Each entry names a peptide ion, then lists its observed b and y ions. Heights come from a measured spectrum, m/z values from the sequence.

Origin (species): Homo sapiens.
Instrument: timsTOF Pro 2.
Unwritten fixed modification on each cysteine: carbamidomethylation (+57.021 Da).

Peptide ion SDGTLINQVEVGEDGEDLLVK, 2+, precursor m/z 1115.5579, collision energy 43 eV
474.219; 79% (b(5))
587.304; 99% (b(6))
587.376; 82% (y(5))
701.346; 100% (b(7))
773.440; 70% (y(7))
829.405; 86% (b(8))
888.467; 29% (y(8))
928.473; 83% (b(9))
1017.510; 84% (y(9))
1057.516; 88% (b(10))
1074.531; 68% (y(10))
1156.584; 78% (b(11))
1173.600; 34% (y(11))
1302.642; 37% (y(12))
1401.711; 26% (y(13))
1529.769; 57% (y(14))
1643.812; 70% (y(15))

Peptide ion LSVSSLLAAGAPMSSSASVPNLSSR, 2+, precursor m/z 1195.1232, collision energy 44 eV
349.183; 23% (y(3))
462.267; 29% (y(4))
673.363; 100% (y(6))
700.424; 16% (b(7))
771.461; 41% (b(8))
970.557; 19% (b(11))
1017.532; 12% (y(10))
1104.564; 30% (y(11))
1198.650; 15% (b(13))

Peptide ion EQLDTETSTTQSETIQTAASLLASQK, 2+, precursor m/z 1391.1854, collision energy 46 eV
362.203; 100% (y(3))
433.241; 45% (y(4))
817.357; 80% (b(7))
989.563; 12% (y(10))
1106.485; 37% (b(10))
1230.705; 39% (y(12))
1331.753; 26% (y(13))
1551.666; 29% (b(14))

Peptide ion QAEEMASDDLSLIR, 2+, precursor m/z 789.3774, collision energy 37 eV
488.319; 39% (y(4))
589.229; 69% (b(5))
601.403; 100% (y(5))
716.430; 32% (y(6))
831.457; 59% (y(7))
918.489; 45% (y(8))
989.526; 66% (y(9))
1120.567; 60% (y(10))
1249.609; 41% (y(11))
1378.652; 59% (y(12))

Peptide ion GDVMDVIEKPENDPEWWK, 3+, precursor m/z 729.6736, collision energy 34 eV
272.124; 100% (b(3))
333.192; 26% (y(2))
617.260; 14% (b(6))
664.314; 19% (b(12)++)
664.817; 45% (y(10)++)
721.827; 47% (b(13)++)
729.338; 69% (y(11)++)
745.367; 18% (y(5))
785.880; 7% (y(12)++)
835.415; 43% (y(13)++)
892.928; 44% (y(14)++)
958.448; 30% (y(15)++)
1200.532; 7% (y(9))
1328.627; 28% (y(10))

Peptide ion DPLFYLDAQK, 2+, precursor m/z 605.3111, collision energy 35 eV
213.087; 74% (b(2))
275.171; 100% (y(2))
326.171; 60% (b(3))
346.208; 19% (y(3))
461.235; 29% (y(4))
473.239; 68% (b(4))
574.320; 59% (y(5))
737.383; 53% (y(6))
884.451; 85% (y(7))
997.535; 54% (y(8))

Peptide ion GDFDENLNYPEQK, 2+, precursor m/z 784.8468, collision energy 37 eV
275.171; 38% (y(2))
320.124; 45% (b(3))
404.214; 14% (y(3))
435.151; 23% (b(4))
501.267; 100% (y(4))
564.194; 55% (b(5))
664.330; 49% (y(5))
678.237; 23% (b(6))
778.373; 27% (y(6))
791.321; 75% (b(7))
891.457; 19% (y(7))
905.364; 33% (b(8))
1005.500; 23% (y(8))
1068.427; 26% (b(9))
1134.543; 30% (y(9))
1249.570; 42% (y(10))
1294.522; 17% (b(11))
1422.581; 19% (b(12))

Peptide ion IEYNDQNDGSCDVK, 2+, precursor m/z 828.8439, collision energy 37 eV
243.134; 48% (b(2))
246.181; 100% (y(2))
361.208; 84% (y(3))
406.197; 66% (b(3))
520.240; 49% (b(4))
521.239; 51% (y(4))
608.271; 58% (y(5))
635.267; 53% (b(5))
665.292; 50% (y(6))
763.326; 54% (b(6))
780.319; 50% (y(7))
894.362; 49% (y(8))
1022.421; 38% (y(9))
1136.449; 17% (b(10))
1137.448; 48% (y(10))
1251.491; 63% (y(11))
1411.507; 18% (b(12))
1414.554; 32% (y(12))

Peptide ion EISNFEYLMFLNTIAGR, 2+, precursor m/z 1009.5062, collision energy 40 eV
303.178; 78% (y(3))
517.309; 59% (y(5))
631.352; 58% (y(6))
720.320; 49% (b(6))
744.436; 63% (y(7))
883.383; 63% (b(7))
891.505; 100% (y(8))
996.467; 60% (b(8))
1022.545; 66% (y(9))
1127.508; 65% (b(9))
1135.629; 56% (y(10))
1274.576; 33% (b(10))
1298.693; 38% (y(11))
1427.735; 65% (y(12))

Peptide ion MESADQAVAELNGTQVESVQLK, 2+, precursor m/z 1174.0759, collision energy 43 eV
388.255; 63% (y(3))
534.186; 100% (b(5))
574.356; 47% (y(5))
662.245; 80% (b(6))
703.398; 82% (y(6))
733.282; 52% (b(7))
802.467; 53% (y(7))
832.351; 51% (b(8))
903.388; 51% (b(9))
930.525; 48% (y(8))
1031.573; 57% (y(9))
1032.430; 48% (b(10))
1088.595; 43% (y(10))
1145.514; 57% (b(11))
1202.638; 13% (y(11))
1259.557; 48% (b(12))
1417.626; 47% (b(14))
1515.801; 53% (y(14))

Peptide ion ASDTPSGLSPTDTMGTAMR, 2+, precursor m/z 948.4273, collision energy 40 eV
274.103; 100% (b(3))
375.151; 49% (b(4))
478.244; 36% (y(4))
535.266; 35% (y(5))
559.236; 50% (b(6))
729.341; 57% (b(8))
816.373; 52% (b(9))
882.381; 35% (y(8))
1080.481; 48% (y(10))
1167.513; 21% (y(11))
1230.548; 20% (b(13))
1337.619; 34% (y(13))
1424.651; 38% (y(14))